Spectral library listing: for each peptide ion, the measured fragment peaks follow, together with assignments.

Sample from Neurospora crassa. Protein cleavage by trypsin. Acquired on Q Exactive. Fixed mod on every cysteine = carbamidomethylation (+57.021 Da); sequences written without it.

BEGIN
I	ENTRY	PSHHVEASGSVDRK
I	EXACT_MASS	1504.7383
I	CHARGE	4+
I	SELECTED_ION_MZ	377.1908
m/z (Th) | INTENSITY | ion
102.056 | 0.13 | immonium E
110.072 | 1.00 | immonium H
112.087 | 0.09 | immonium R-NH3
115.087 | 0.08 | 
127.051 | 0.08 | 
129.103 | 0.22 | y1-H2O
129.139 | 0.09 | 
131.082 | 0.12 | 
143.118 | 0.09 | 
145.061 | 0.09 | 
152.111 | 0.19 | y2++
157.097 | 0.10 | a2
157.109 | 0.08 | 
159.077 | 0.13 | 
159.113 | 0.15 | 
173.093 | 0.17 | 
175.120 | 0.71 | 
209.141 | 0.09 | 
225.099 | 0.15 | 
229.119 | 0.08 | 
237.135 | 0.15 | 
244.166 | 0.08 | 
265.646 | 0.08 | 
285.229 | 0.08 | 
287.209 | 0.23 | 
290.146 | 0.35 | 
295.637 | 0.09 | 
301.188 | 0.09 | 
303.215 | 0.39 | y2
315.204 | 0.62 | 
322.152 | 0.09 | b3
329.219 | 0.13 | 
344.161 | 0.18 | b6++
362.158 | 0.16 | internal-SHH
374.701 | 0.10 | y7++
379.684 | 0.13 | b7++
389.215 | 0.10 | 
401.214 | 0.10 | y3-NH3
409.231 | 0.23 | 
414.196 | 0.09 | b8-H2O++
418.241 | 0.54 | y3
423.200 | 0.08 | b8++
425.277 | 0.11 | 
431.259 | 0.08 | 
453.786 | 0.41 | 
459.213 | 0.21 | b4
460.795 | 0.22 | 
476.244 | 0.08 | 
481.282 | 0.17 | 
488.604 | 0.11 | 
499.290 | 0.09 | 
504.311 | 0.19 | 
511.317 | 0.08 | 
517.311 | 0.27 | y4
521.303 | 0.14 | 
533.268 | 0.14 | 
537.326 | 0.12 | 
547.825 | 0.13 | 
590.271 | 0.10 | 
604.343 | 0.18 | y5
620.297 | 0.10 | 
661.372 | 0.24 | y6
748.402 | 0.19 | y7
819.430 | 0.10 | y8
END
Probability correct: 0.99

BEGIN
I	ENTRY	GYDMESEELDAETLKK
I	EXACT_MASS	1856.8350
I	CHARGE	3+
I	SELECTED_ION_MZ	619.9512
m/z (Th) | INTENSITY | ion
101.072 | 0.07 | 
102.056 | 0.15 | immonium E
104.054 | 0.16 | immonium M
110.072 | 0.25 | 
116.071 | 0.06 | 
120.081 | 0.39 | 
129.103 | 0.55 | y1-H2O
130.087 | 0.08 | y1-NH3
136.076 | 0.89 | immonium Y
143.118 | 0.06 | 
147.113 | 0.15 | y1
169.098 | 0.09 | 
169.134 | 0.06 | 
171.077 | 0.22 | 
175.120 | 0.25 | 
185.129 | 0.07 | 
185.166 | 0.06 | 
187.144 | 0.12 | 
189.087 | 0.07 | 
193.098 | 1.00 | a2
197.129 | 0.17 | 
199.072 | 0.12 | 
201.124 | 0.09 | 
207.113 | 0.07 | 
215.140 | 0.09 | 
216.098 | 0.07 | 
217.082 | 0.11 | 
219.080 | 0.29 | 
219.150 | 0.06 | 
221.093 | 0.15 | b2
223.156 | 0.06 | 
226.155 | 0.12 | 
228.135 | 0.07 | 
229.120 | 0.06 | 
233.095 | 0.06 | 
233.129 | 0.07 | 
247.075 | 0.13 | 
247.144 | 0.09 | 
260.108 | 0.29 | 
261.161 | 0.08 | 
275.208 | 0.06 | y2
307.214 | 0.23 | 
325.224 | 0.18 | 
336.120 | 0.12 | b3
344.199 | 0.21 | 
358.211 | 0.06 | 
359.176 | 0.06 | 
373.189 | 0.09 | 
373.233 | 0.11 | 
454.281 | 0.06 | 
463.270 | 0.06 | 
472.293 | 0.20 | 
489.340 | 0.06 | y4
491.268 | 0.06 | 
520.288 | 0.07 | 
601.351 | 0.07 | y5-NH3
689.417 | 0.09 | y6
706.374 | 0.06 | 
804.443 | 0.13 | y7
853.441 | 0.09 | 
917.526 | 0.10 | y8
1046.561 | 0.07 | y9
1231.608 | 0.06 | 
1262.646 | 0.08 | y11
END
Probability correct: 0.99

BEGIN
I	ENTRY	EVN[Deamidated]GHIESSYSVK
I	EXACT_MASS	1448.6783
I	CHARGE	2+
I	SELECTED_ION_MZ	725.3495
m/z (Th) | INTENSITY | ion
102.056 | 0.06 | a1
110.072 | 0.72 | immonium H
115.125 | 0.04 | 
129.103 | 1.00 | y1-H2O
130.087 | 0.45 | y1-NH3
136.076 | 0.54 | immonium Y
147.113 | 0.91 | y1
151.590 | 0.05 | 
155.092 | 0.06 | 
159.113 | 0.08 | 
172.116 | 0.07 | 
175.119 | 0.20 | 
183.113 | 0.29 | 
195.089 | 0.11 | internal-GH
201.124 | 0.87 | a2
217.137 | 0.28 | 
218.084 | 0.05 | 
246.182 | 0.20 | y2
251.102 | 0.06 | internal-SY
264.108 | 0.06 | 
272.172 | 0.23 | 
282.121 | 0.10 | 
308.176 | 0.05 | 
310.115 | 0.31 | internal-N[Deamidated]GH
331.198 | 0.22 | 
333.215 | 0.29 | y3
395.202 | 0.05 | 
423.197 | 0.06 | internal-N[Deamidated]GHI
492.222 | 0.25 | 
520.218 | 0.40 | b5-H2O
525.266 | 0.27 | y9++
538.228 | 0.19 | b5
552.238 | 0.06 | 
553.778 | 0.10 | y10++
583.308 | 0.08 | y5
608.234 | 0.07 | 
611.285 | 0.34 | y11++
633.308 | 0.10 | b6-H2O
651.310 | 0.08 | b6
670.340 | 0.31 | y6
688.018 | 0.07 | 
707.339 | 0.07 | 
715.452 | 0.06 | 
716.343 | 0.22 | precursor-H2O++
762.342 | 0.18 | b7-H2O
781.372 | 0.10 | y7-H2O
799.385 | 0.52 | y7
831.346 | 0.05 | 
849.378 | 0.07 | b8-H2O
861.382 | 0.07 | 
912.469 | 0.48 | y8
918.385 | 0.08 | 
937.404 | 0.06 | 
958.384 | 0.09 | 
967.867 | 0.05 | 
1081.470 | 0.07 | 
1168.471 | 0.10 | 
1204.471 | 0.06 | 
1221.562 | 0.09 | y11
1395.052 | 0.06 | 
END
Probability correct: 0.99